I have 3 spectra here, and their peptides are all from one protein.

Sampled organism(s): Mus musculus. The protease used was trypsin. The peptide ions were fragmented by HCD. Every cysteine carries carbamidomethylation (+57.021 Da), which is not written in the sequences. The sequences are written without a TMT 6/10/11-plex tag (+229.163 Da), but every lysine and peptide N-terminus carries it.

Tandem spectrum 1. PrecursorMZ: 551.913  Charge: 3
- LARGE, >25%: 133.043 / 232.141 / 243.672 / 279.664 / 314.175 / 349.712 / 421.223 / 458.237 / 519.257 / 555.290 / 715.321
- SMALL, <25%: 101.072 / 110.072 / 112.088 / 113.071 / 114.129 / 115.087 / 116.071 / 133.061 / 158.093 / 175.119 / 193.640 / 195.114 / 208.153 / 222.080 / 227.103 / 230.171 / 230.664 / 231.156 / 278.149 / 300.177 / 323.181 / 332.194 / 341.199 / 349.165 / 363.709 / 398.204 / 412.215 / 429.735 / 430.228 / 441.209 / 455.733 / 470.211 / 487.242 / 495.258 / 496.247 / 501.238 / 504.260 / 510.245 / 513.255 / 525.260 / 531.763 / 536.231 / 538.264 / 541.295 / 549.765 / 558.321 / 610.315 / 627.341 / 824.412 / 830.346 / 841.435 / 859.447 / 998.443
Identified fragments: Imm-R-NH3 112.09 | Imm-C(cam) 133.04 | y(1)-NH3 158.09 | y(1) 175.12 | b(1)++ 193.64 | int(PP) 195.11 | int(PE) 227.10 | intact tag 230.17 | y(2) 232.14 | y(5)++ 278.15 | b(3)++ 279.66 | b(4)-H3PO4++ 314.18 | b(5)-H3PO4++ 363.71 | b(6)-H3PO4++ 421.22 | y(4)-NH3 441.21 | y(4) 458.24 | b(6)++ 470.21 | b(7)-H3PO4++ 501.24 | prec-H3PO4+++ 519.26 | y(5)-NH3 538.26 | b(3)-NH3 541.30 | b(8)-H3PO4++ 549.77 | y(5) 555.29 | b(3) 558.32 | b(4)-H3PO4 627.34 | y(6) 715.32 | y(7) 830.35 | b(6)-H3PO4 841.44 | y(9)-H3PO4 998.44
Match: RGDS[Phospho]VDCPPEGR
Reliability: 0.99

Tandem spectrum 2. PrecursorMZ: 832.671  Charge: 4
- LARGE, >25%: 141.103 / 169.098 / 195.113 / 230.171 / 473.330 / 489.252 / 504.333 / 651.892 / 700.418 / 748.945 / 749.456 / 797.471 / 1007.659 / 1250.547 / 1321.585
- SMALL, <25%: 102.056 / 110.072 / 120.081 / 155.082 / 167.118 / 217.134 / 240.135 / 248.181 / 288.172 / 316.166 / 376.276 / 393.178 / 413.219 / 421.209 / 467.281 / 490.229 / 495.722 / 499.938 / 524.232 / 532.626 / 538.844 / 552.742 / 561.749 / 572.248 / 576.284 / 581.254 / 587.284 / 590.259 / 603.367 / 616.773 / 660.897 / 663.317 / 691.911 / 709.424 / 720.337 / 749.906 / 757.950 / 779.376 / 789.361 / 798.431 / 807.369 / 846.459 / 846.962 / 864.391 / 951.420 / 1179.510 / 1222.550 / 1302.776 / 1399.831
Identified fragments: Imm-E 102.06 | Imm-F 120.08 | int(AP-CO) 141.10 | int(PP-CO) 167.12 | int(AP) 169.10 | int(PP) 195.11 | intact tag 230.17 | int(AAP) 240.14 | int(PAF) 316.17 | y(1) 376.28 | int(PAFP) 413.22 | int(PPPE) 421.21 | y(2) 473.33 | b(3) 489.25 | y(11)+++ 499.94 | y(7)++ 504.33 | y(8)-H3PO4++ 538.84 | b(4) 576.28 | y(9)-H3PO4++ 603.37 | y(10)-H3PO4++ 651.89 | b(5) 663.32 | y(11)-H3PO4++ 700.42 | b(6) 720.34 | y(12)-H3PO4++ 748.95 | a(7) 779.38 | b(7)-H2O 789.36 | y(13)-H3PO4++ 797.47 | b(7) 807.37 | y(13)++ 846.46 | y(13)++ 13C 846.96 | b(8) 864.39 | b(9) 951.42 | y(7) 1007.66 | b(13) 1179.51 | a(14) 1222.55 | b(14) 1250.55 | y(10)-H3PO4 1302.78 | b(15) 1321.59 | y(11)-H3PO4 1399.83
Match: SGDSSGSGSGGGGAAPAFPPPPES[Phospho]PPALRPK
Reliability: 0.99

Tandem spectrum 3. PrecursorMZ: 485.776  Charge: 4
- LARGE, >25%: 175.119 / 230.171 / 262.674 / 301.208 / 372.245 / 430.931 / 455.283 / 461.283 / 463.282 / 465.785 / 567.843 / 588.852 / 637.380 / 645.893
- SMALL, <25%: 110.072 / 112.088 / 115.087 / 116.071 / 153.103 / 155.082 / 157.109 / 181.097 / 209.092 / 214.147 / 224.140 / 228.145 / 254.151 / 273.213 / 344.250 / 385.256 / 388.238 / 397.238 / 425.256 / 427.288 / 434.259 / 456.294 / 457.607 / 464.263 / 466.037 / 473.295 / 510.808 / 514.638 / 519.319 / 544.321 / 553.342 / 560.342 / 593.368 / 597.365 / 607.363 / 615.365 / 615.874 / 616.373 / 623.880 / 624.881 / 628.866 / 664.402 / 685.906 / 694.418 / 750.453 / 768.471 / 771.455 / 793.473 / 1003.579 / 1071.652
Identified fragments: Imm-R-NH3 112.09 | int(PG) 155.08 | y(1)-H2O 157.11 | y(1) 175.12 | int(AR) 228.15 | intact tag 230.17 | int(PGV) 254.15 | a(1) 273.21 | b(1) 301.21 | a(2) 344.25 | b(2) 372.25 | y(3) 385.26 | y(7)-NH3++ 397.24 | y(12)+++ 430.93 | b(3)-H3PO4 455.28 | y(4) 456.29 | prec-H3PO4++++ 461.28 | y(13)+++ 463.28 | y(9)-NH3++ 510.81 | y(9)++ 519.32 | y(10)-NH3++ 560.34 | y(11)-NH3++ 588.85 | y(11)++ 597.37 | y(12)-NH3++ 637.38 | y(12)++ 645.89 | y(13)-NH3++ 685.91 | y(13)++ 694.42 | y(15)-H3PO4++ 771.46 | y(7)-NH3 793.47
Match: AAT[Phospho]PPGVARPTRAPLR
Reliability: 0.99

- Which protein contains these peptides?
  Voltage-dependent calcium channel beta subunit-associated regulatory protein (Cbarp, Q66L44).

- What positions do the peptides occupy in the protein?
  SGDSSGSGSGGGGAAPAFPPPPESPPALRPK (455-485), AATPPGVARPTRAPLR (591-606), RGDSVDCPPEGR (607-618).

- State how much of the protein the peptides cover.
  Of 698 residues, they cover 59 (8%).